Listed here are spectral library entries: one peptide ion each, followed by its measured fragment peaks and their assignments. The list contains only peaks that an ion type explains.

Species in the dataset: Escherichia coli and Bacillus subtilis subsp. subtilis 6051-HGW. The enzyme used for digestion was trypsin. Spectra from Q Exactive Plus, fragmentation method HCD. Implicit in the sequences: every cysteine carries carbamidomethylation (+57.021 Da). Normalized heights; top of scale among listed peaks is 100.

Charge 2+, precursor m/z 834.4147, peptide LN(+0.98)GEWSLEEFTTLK
- 129.1022:15 = y1-H2O
- 130.0852:8 = y1-NH3
- 159.0917:14 = immonium W
- 229.1181:32 = b2
- 302.0987:62 = int N(+0.98)GE
- 361.2444:11 = y3
- 397.1736:10 = b4-H2O
- 415.1812:12 = b4
- 462.2941:14 = y4
- 488.1792:14 = int N(+0.98)GEW
- 609.3590:14 = y5
- 738.4023:11 = y6
- 867.4471:50 = y7
- 980.5386:33 = y8
- 1067.5603:100 = y9
- 1253.6434:70 = y10
- 1554.7324:32 = y13
Conf.: firm

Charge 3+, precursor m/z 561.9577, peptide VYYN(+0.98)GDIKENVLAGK
- 129.1022:17 = y1-H2O
- 130.0858:5 = y1-NH3
- 136.0756:100 = immonium Y
- 147.1121:6 = y1
- 186.1230:7 = y2-H2O
- 201.1228:7 = int DI-CO
- 204.1341:18 = y2
- 229.1167:1 = int DI
- 235.1437:60 = a2
- 263.1392:11 = b2
- 275.1711:17 = y3
- 279.0968:2 = int YN(+0.98)
- 288.0823:7 = int N(+0.98)GD
- 327.2015:1 = int NVL
- 388.2567:7 = y4
- 429.7548:2 = y8^2+
- 451.1469:7 = int YN(+0.98)GD
- 486.2971:8 = y9^2+
- 543.8070:1 = y10^2+
- 572.3224:11 = y11^2+
- 584.3422:2 = y6-NH3
- 601.3720:2 = y6
- 620.8318:1 = y12-H2O^2+
- 621.3229:2 = y12-NH3^2+
- 629.8351:31 = y12^2+
- 702.3629:5 = y13-H2O^2+
- 711.3656:32 = y13^2+
- 712.3914:1 = y7-H2O
- 730.4102:13 = y7
- 792.8979:3 = y14^2+
- 858.4984:10 = y8
- 971.5921:6 = y9
- 1143.6346:2 = y11
- 1258.6705:7 = y12
Conf.: firm

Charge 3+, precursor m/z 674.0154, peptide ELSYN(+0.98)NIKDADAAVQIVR
- 175.1189:33 = y1
- 215.1389:100 = a2
- 225.1233:11 = b2-H2O
- 228.1335:7 = int NI
- 230.0762:16 = int N(+0.98)N
- 243.1326:11 = b2
- 274.1872:15 = y2
- 312.1551:35 = b3-H2O
- 387.2717:33 = y3
- 515.3311:75 = y4
- 614.3978:59 = y5
- 632.7987:8 = b11^2+
- 685.4369:42 = y6
- 706.8958:13 = y13^2+
- 756.4746:48 = y7
- 764.4059:61 = y14^2+
- 845.9396:12 = y15^2+
- 871.5038:20 = y8
- 889.4548:62 = y16^2+
- 942.5270:14 = y9
- 1057.5671:45 = y10
- 1185.6719:10 = y11
Conf.: good

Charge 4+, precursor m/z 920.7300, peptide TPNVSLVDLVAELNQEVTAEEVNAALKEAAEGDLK
- 258.1078:7 = int QE
- 260.1968:44 = y2
- 311.1737:8 = int PNV
- 372.1507:9 = int NQE
- 384.2261:6 = a4
- 412.2191:10 = b4
- 432.2469:7 = y4
- 561.2897:6 = y5
- 610.3580:6 = int PNVSLV
- 612.3380:11 = b6
- 632.3316:6 = y6
- 711.4039:11 = b7
- 714.8958:9 = y14^2+
- 770.3989:6 = y15-H2O^2+
- 779.4069:8 = y15^2+
- 826.4299:73 = b8
- 832.4060:8 = y8
- 843.9315:30 = y16^2+
- 879.4509:44 = y17^2+
- 922.4902:10 = b9-NH3
- 929.9712:100 = y18^2+
- 939.5107:67 = b9
- 960.4975:20 = y9
- 979.5054:71 = y19^2+
- 1020.5605:8 = b10-H2O
- 1038.5835:49 = b10
- 1044.0267:47 = y20^2+
- 1099.5436:25 = y21-NH3^2+
- 1108.0608:25 = y21^2+
- 1144.6058:8 = y11
- 1156.5699:26 = y22-NH3^2+
- 1165.0778:61 = y22^2+
- 1221.6241:34 = y23^2+
- 1238.6587:31 = b12
- 1321.6537:21 = y25^2+
- 1329.6938:26 = y13
- 1686.8513:7 = y16
Conf.: firm